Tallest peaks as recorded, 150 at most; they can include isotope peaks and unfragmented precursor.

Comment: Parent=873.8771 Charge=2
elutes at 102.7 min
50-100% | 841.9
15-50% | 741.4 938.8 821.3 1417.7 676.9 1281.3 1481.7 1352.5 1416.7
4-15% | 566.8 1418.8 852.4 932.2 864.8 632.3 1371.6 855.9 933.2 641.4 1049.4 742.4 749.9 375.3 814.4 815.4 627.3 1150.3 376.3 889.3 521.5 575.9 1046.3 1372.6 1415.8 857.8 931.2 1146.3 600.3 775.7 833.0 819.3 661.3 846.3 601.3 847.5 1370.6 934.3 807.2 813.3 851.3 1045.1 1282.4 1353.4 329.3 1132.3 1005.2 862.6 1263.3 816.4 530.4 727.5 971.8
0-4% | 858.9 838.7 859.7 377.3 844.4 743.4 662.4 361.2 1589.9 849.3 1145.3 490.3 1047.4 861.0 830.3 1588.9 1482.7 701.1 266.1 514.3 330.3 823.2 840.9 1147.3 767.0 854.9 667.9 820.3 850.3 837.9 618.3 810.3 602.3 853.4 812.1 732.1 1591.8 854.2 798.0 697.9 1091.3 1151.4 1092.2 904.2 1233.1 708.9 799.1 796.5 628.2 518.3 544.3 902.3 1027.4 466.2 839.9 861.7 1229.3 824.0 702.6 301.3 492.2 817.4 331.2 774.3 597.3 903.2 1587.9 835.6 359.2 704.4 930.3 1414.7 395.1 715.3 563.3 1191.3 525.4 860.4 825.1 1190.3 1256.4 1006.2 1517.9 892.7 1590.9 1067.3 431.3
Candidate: [+229.1629]-HFIDFC[+57.0215]TMAEC[+57.0215]S
Posterior probability: 98%
Could also be: none
Modifications: a TMT 6/10/11-plex tag on the N-terminus, carbamidomethylation on C6 and carbamidomethylation on C11
Molecular formula: C72[13C]4H112N17[15N]O23S3
Share of listed intensity explained: 25%
Bond coverage: 10 of 11
Protein: A disintegrin and metalloproteinase with thrombospondin motifs 1 (ADAMTS1, Q9UHI8)
Location: 956-967
Protein's organism: Homo sapiens
Observed mass: 1745.740 Da
Residues whose order the peaks leave open: H1-F2
Marked peaks: 266.1 (y2), 466.2 (y4), 1005.2 (y8), 514.3 (b2), 627.3 (b3), 889.3 (b5), 1049.4 (b6), 1150.3 (b7), 1281.3 (b8), 641.4 (b8 2+), 1352.5 (b9), 676.9 (b9 2+), 1481.7 (b10), 741.4 (b10 2+), 821.3 (b11 2+), 864.8 (p-H2O 2+), 628.2 (b3 isotope), 1006.2 (y8 isotope), 1151.4 (b7 isotope), 1282.4 (b8 isotope), 1353.4 (b9 isotope), 1482.7 (b10 isotope)

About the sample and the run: The sample derives from Homo sapiens. Sample details: run type: fraction series; material: hiPSC-derived pancreatic endocrine cells and adult pancreatic islets (mixed in TMT pool); extract: basic pH reversed-phase peptide fraction. The proteins underwent trypsin digestion. Acquired on Orbitrap Fusion with CID. Fragments were measured at unit resolution, so match them within 0.5 m/z.